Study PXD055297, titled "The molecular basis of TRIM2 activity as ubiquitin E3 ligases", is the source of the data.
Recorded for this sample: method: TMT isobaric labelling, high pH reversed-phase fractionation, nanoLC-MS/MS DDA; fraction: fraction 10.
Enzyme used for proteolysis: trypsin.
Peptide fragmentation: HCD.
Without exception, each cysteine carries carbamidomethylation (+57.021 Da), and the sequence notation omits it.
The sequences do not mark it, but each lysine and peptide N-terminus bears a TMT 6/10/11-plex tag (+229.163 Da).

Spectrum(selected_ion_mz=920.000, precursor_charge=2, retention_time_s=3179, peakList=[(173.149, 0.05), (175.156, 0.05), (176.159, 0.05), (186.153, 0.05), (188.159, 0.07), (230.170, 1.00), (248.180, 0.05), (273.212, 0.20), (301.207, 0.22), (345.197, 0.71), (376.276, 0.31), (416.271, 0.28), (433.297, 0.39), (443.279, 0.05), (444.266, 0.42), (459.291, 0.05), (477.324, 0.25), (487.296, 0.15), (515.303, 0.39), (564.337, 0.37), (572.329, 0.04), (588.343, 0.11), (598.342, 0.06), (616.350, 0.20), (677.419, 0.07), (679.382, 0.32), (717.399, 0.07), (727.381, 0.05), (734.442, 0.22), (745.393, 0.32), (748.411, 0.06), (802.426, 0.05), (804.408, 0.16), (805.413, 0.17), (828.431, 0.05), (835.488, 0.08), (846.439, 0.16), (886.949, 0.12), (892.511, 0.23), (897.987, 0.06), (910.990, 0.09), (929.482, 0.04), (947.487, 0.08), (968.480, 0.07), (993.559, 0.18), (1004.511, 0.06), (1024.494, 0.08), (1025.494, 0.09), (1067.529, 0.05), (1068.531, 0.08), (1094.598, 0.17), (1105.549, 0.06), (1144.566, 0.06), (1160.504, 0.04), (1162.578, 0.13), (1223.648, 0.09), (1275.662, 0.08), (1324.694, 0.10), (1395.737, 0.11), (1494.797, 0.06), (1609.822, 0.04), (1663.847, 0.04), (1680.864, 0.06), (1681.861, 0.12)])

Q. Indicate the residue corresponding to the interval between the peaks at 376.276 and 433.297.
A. The gap comes to 57.021. The residue that fits is glycine (G), residue mass 57.021.

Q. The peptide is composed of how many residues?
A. The peptide is 14 residues long.

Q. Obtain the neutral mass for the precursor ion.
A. Using (m/z − 1.00728) × 2, the mass is 1837.985 Da.

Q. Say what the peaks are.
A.
376.28 → y1 +K
433.30 → y2 +G
564.34 → y3 +M
677.42 → y4 +I
734.44 → y5 +G
835.49 → y6 +T
892.51 → y7 +G
993.56 → y8 +T
1094.60 → y9 +T
1223.65 → y10 +E
1324.69 → y11 +T
1395.74 → y12 +A
1494.80 → y13 +V
345.20 → b1 +D
444.27 → b2 +V
515.30 → b3 +A
616.35 → b4 +T
745.39 → b5 +E
846.44 → b6 +T
947.49 → b7 +T
1004.51 → b8 +G
1105.55 → b9 +T
1162.58 → b10 +G
1275.66 → b11 +I
598.34 → b4-H2O
727.38 → b5-H2O
828.43 → b6-H2O
929.48 → b7-H2O
1144.57 → b10-H2O
416.27 → a2
717.40 → a5
910.99 → parent-H2O++
230.17 → intact tag

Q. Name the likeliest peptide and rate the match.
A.
  DVATETTGTGIMGK (99%)